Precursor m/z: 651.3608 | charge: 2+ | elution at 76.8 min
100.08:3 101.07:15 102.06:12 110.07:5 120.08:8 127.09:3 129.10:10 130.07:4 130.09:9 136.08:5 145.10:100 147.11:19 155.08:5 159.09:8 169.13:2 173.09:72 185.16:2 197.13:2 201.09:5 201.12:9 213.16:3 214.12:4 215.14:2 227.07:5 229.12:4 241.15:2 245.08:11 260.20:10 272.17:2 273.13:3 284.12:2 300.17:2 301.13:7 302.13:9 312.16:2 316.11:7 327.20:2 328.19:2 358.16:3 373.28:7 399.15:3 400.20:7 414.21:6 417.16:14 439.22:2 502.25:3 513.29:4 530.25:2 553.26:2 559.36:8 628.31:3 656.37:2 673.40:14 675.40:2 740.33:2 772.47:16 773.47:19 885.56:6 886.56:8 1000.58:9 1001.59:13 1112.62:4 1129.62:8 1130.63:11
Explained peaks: y1 (147.11), y2 (260.20), y3 (373.28), y4 (559.36), y5 (673.40), y6 (772.47), y7 (885.56), y8 (1000.58), y9 (1129.62), b2 (173.09), b3 (302.13), b4 (417.16), b5 (530.25), y1-H2O (129.10), y1-NH3 (130.09), y5-NH3 (656.37), b2-H2O (155.08), b3-H2O (284.12), b4-H2O (399.15), a2 (145.10), int. IV-CO (185.16), int. AE (201.09), int. DI-CO (201.12), int. IV (213.16), int. VN (214.12), int. ED-H2O (227.07), int. DI (229.12), int. ED (245.08), int. WL-CO (272.17), int. NW-CO (273.13), int. WL (300.17), int. NW (301.13), int. AED (316.11), int. IVN (327.20), int. DIV (328.19), int. EDI (358.16), int. VNW (400.20), int. NWL (414.21), E immonium (102.06), W immonium (159.09), y9 M+1 (1130.63)
Candidate peptides:
  TAEDIVNWLLK	99%
Molecular formula: C60H96N14O18; Theoretical neutral mass: 1300.7027 Da; Backbone bonds with an ion: 9 of 10; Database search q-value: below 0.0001; Protein's organism: Diaphorina citri; Observed mass: 1300.707 Da

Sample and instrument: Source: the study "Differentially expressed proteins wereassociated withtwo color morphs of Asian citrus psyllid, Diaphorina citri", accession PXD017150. Sample: Diaphorina citri. The proteins underwent trypsin digestion. What were the spectra measured on? Q Exactive.